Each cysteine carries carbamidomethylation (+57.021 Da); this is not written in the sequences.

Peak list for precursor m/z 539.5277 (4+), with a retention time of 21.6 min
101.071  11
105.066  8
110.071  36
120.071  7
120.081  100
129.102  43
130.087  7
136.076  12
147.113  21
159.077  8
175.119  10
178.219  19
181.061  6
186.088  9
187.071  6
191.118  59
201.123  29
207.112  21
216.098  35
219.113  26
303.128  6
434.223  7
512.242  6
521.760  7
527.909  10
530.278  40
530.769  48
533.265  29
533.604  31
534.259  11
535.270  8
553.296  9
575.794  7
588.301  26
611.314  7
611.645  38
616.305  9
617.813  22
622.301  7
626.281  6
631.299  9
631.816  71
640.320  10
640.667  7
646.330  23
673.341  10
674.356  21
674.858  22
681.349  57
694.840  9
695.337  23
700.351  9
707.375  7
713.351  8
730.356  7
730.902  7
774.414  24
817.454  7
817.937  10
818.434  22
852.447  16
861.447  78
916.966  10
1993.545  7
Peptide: AFSQSSSLIEHQRIHTGEK (0.99)
Modified residues: none
Elemental formula: C92H147N29O31
Calculated monoisotopic mass: 2154.0818 Da
Explained intensity: 44%
Bonds covered: 10 of 18
Precursor neutral mass: 2154.082 Da
Fragment ions:
101.071  11 (imm. Q)
105.066  8 (?)
110.071  36 (imm. H)
120.071  7 (?)
120.081  100 (imm. F)
129.102  43 (y1-H2O)
130.087  7 (y1-NH3)
136.076  12 (?)
147.113  21 (y1)
159.077  8 (?)
175.119  10 (?)
178.219  19 (?)
181.061  6 (?)
186.088  9 (?)
187.071  6 (?)
191.118  59 (a2)
201.123  29 (?)
207.112  21 (?)
216.098  35 (?)
219.113  26 (b2)
303.128  6 (SQS internal)
434.223  7 (y4)
512.242  6 (?)
521.760  7 (y18 4+)
527.909  10 (?)
530.278  40 (?)
530.769  48 (?)
533.265  29 (?)
533.604  31 (?)
534.259  11 (?)
535.270  8 (prec-NH3 4+)
553.296  9 (y9 2+)
575.794  7 (?)
588.301  26 (?)
611.314  7 (?)
611.645  38 (?)
616.305  9 (?)
617.813  22 (y10 2+)
622.301  7 (?)
626.281  6 (?)
631.299  9 (?)
631.816  71 (?)
640.320  10 (?)
640.667  7 (?)
646.330  23 (y17 3+)
673.341  10 (?)
674.356  21 (y11 2+)
674.858  22 (y11 2+ iso1)
681.349  57 (?)
694.840  9 (?)
695.337  23 (?)
700.351  9 (?)
707.375  7 (?)
713.351  8 (?)
730.356  7 (?)
730.902  7 (y12 2+)
774.414  24 (y13 2+)
817.454  7 (?)
817.937  10 (y14 2+)
818.434  22 (?)
852.447  16 (?)
861.447  78 (b15 2+)
916.966  10 (y16-NH3 2+)
1993.545  7 (?)

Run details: Sample conditions: run type: standard; material: synthetic tryptic peptide pool. Instrument and fragmentation method: Orbitrap Fusion ETD, HCD. Material: synthetic peptides.